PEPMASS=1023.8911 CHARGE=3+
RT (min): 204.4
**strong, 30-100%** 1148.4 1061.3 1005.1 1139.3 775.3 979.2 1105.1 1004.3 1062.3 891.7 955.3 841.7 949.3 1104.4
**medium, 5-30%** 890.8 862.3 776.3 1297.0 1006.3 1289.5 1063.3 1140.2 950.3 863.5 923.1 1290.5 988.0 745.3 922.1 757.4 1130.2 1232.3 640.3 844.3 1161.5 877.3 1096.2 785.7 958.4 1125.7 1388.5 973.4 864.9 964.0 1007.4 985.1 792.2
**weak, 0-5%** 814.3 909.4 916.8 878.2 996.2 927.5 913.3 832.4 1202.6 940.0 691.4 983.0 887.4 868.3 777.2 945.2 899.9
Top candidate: [TMT6plex]-VLEDALAAIGREDVVQVLSSPAESSSVV
Match probability: 0.90
Cleavages seen: 9 of 27
Peak labels: 775.3 -> y_8, 862.3 -> y_9, 949.3 -> y_10, 1062.3 -> y_11, 1161.5 -> y_12, 1289.5 -> y_13, 1388.5 -> y_14, 757.4 -> b_5, 841.7 -> b_14++, 890.8 -> b_15++, 955.3 -> b_16++, 1004.3 -> b_17++, 1061.3 -> b_18++, 1104.4 -> b_19++, 1297.0 -> b_23++, 844.3 -> y_9-H2O, 776.3 -> y_8 iso1, 863.5 -> y_9 iso1, 950.3 -> y_10 iso1, 1063.3 -> y_11 iso1, 1290.5 -> y_13 iso1

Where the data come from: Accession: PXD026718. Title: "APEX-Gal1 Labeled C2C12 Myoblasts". The analysed material came from Mus musculus. Sample conditions: strain: C2C12; material: myoblast cells; treatment: APEX-galectin-1 proximity labeling; extract: streptavidin enrichment of biotinylated proteins. Proteolysis: trypsin. Instrument: Orbitrap Fusion, CID. Expect fragment mass errors of up to 0.5 m/z.